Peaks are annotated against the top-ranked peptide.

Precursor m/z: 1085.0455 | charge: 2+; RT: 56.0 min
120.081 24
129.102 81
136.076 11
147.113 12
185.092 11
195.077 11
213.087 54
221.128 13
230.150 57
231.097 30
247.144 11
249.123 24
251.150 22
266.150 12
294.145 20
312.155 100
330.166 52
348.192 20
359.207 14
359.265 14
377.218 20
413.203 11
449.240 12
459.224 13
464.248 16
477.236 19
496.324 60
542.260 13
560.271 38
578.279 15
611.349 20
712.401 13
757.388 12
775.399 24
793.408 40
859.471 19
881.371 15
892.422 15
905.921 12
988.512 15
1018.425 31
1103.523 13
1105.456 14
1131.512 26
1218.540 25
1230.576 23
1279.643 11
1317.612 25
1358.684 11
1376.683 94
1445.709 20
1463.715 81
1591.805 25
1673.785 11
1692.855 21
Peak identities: y1 +K (147.113); y3 +LV (359.265); y4 +H (496.324); y5 +D (611.349); y6 +T (712.401); y7 +F (859.471); y8 +E (988.512); y10 +YQ (1279.643); y11 +P (1376.683); y12 +S (1463.715); y13 +K (1591.805); y14 +T (1692.855); b2 +ET (231.097); b3 +V (330.166); b4 +F (477.236); b5 +T (578.279); b7 +KS (793.408); b14 (1673.785); b15 2+ +H (905.921); y1-H2O (129.102); y11-H2O (1358.684); y12-H2O (1445.709); b2-H2O (213.087); b3-H2O (312.155); b4-H2O (459.224); b5-H2O (560.271); b7-H2O (775.399); a4 (449.240); internal SP (185.092); internal FT-CO (221.128); internal TK (230.150); internal VF (247.144); internal FT (249.123); internal HL (251.150); internal TVF (348.192); internal FTK-H2O (359.207); internal FTK (377.218); internal FTKS (464.248); imm F (120.081); imm Y (136.076)
Rank 1: ETVFTKSPYQEFTDHLVK (secure)
Formula: C100H149N23O31; Precursor error: -1.2 ppm; Share of listed intensity explained: 81%; Cleavages seen: 14 of 17; From protein: Small ribosomal subunit protein uS5 (RPS2, P15880); Precursor neutral mass: 2168.076 Da

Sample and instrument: This sample is of Homo sapiens origin. Sample conditions: clinical group: histologically normal; time: fetal; material: ovary; extract: basic reversed-phase peptide fractionation; method: basic reversed-phase fractionation, LTQ Orbitrap Elite; fraction: 17. The proteins underwent trypsin digestion. Tandem mass spectra were obtained by HCD.